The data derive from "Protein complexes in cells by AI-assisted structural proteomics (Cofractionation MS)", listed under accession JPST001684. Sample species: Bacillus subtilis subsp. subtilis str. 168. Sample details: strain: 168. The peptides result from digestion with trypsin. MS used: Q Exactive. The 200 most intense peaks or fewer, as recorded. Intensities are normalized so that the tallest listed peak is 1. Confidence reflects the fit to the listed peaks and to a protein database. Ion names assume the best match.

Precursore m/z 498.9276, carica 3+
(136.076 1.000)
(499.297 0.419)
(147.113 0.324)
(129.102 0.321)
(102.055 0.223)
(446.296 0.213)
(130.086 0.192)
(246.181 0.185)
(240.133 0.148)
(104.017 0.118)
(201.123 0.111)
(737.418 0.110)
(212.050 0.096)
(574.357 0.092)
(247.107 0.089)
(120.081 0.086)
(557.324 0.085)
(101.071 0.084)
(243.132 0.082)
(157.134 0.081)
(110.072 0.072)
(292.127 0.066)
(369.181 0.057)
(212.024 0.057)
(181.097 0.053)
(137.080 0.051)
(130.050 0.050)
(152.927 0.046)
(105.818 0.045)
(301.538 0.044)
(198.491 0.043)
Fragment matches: imm(Q) (101.071), a1 (102.055), y1-H2O (129.102), y1-NH3 (130.086), imm(Y) (136.076), imm(Y) isotope (137.080), y1 (147.113), internal-SL (201.123), b2-H2O (240.133), internal-IE (243.132), y2 (246.181), internal-YQ (292.127), y4 (446.296), y5-NH3 (557.324), y5 (574.357), y6 (737.418)
Likeliest peptide: EKIEEEYQSLVK [high]
Molecular formula: C66H107N15O24 | Intensity explained: 71% | Protein match: DNA gyrase subunit A (gyrA, P05653) | Location: 438-449 | Protein's organism: Bacillus subtilis | Neutral mass: 1493.761 Da | Residues whose order the peaks leave open: E1-E6, S9-L10